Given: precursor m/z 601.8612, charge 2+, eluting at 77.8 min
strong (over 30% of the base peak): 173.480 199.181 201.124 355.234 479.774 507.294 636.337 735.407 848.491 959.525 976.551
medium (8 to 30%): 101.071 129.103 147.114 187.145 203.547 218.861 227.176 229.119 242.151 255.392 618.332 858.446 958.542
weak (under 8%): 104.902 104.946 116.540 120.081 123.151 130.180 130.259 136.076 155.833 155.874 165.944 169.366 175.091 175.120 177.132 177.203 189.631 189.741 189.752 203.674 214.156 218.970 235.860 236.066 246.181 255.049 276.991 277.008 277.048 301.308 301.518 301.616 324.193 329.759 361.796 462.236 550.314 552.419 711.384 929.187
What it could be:
1) LIQLVEGGFVK (prob. 99%)
Mods: none
Precursor mass error: +0.7 ppm
Share of listed intensity explained: 66%
Bonds covered: 7 of 10
From protein: Glutamine--tRNA ligase (glnS, Q727A5)
Organism: Nitratidesulfovibrio vulgaris
Precursor neutral mass: 1201.708 Da
Stretches of unproven order: G7-F9
Annotated peaks: 101.071 imm Q, 120.081 imm F, 129.103 y1-H2O, 147.114 y1, 199.181 a2, 201.124 int. VE-CO, 214.156 int. IQ-CO, 227.176 b2, 229.119 int. VE, 242.151 int. IQ, 246.181 y2, 355.234 b3, 479.774 y9-H2O(2+), 507.294 y5, 618.332 y6-H2O, 636.337 y6, 735.407 y7, 848.491 y8, 958.542 y9-H2O, 959.525 y9-NH3, 976.551 y9

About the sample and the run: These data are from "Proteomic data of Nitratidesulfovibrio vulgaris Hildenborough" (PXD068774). Sampled organism(s): Nitratidesulfovibrio vulgaris str. Hildenborough. Experimental condition: strain: Hildenborough DSM 644; material: whole cell pellet; treatment: no sulfamethoxazole; dose: 0 µM; medium: hydrogen, acetate, sulfate; time: day 31, late stationary phase; extract: tryptic digest of crude extract. Digest: trypsin. Run on Orbitrap Fusion, fragmented with HCD.